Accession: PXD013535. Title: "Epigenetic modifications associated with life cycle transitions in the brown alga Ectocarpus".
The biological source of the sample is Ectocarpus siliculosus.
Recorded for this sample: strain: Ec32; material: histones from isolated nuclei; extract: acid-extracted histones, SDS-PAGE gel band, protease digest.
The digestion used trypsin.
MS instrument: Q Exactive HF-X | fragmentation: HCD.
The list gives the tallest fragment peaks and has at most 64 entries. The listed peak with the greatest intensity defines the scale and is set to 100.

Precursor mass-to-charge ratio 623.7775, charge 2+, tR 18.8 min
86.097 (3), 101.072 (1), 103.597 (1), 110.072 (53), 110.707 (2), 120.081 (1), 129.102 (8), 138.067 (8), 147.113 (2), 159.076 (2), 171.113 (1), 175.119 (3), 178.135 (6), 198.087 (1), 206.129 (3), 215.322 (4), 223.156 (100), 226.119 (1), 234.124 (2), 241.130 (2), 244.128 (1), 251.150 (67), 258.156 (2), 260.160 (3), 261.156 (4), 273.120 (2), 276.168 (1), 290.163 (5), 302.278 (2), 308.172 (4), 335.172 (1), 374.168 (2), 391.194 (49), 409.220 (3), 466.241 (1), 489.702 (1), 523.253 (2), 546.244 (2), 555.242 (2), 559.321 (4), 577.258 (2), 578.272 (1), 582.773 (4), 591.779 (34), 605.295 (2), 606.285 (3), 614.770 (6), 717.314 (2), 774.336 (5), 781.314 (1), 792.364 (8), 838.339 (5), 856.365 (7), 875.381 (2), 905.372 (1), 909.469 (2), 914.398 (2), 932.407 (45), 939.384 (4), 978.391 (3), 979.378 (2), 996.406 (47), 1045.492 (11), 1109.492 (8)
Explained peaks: 391.194 = y(3) +TRD, 577.258 = y(5) +AD, 781.314 = y(7) +GM[Oxidation], 838.339 = y(8) +G, 939.384 = y(9) +T, 996.406 = y(10) +G, 1109.492 = y(11) +I, 251.150 = b(2) +HI, 308.172 = b(3) +G, 409.220 = b(4) +T, 466.241 = b(5) +G, 856.365 = b(9), 273.120 = y(2)-NH3, 374.168 = y(3)-NH3, 717.314 = y(7)-CH4SO, 774.336 = y(8)-CH4SO, 875.381 = y(9)-CH4SO, 932.407 = y(10)-CH4SO, 978.391 = y(10)-H2O, 979.378 = y(10)-NH3, 489.702 = y(10)-H2O++, 1045.492 = y(11)-CH4SO, 546.244 = y(11)-H2O++, 290.163 = b(3)-H2O, 792.364 = b(9)-CH4SO, 223.156 = a(2), 591.779 = parent-CH4SO++, 614.770 = parent-H2O++, 159.076 = internal GT, 171.113 = internal IG, 258.156 = internal TR, 86.097 = L/I immonium, 110.072 = H immonium
Top hit: HIGTGGM[Oxidation]ADTRD
Confidence in the match: near certain
Chemical formula: C48H79N17O20S | Precursor error: -0.3 ppm | Bonds covered: 7 of 11 | Measured neutral mass: 1245.540 Da | Termini: one end was not made by the enzyme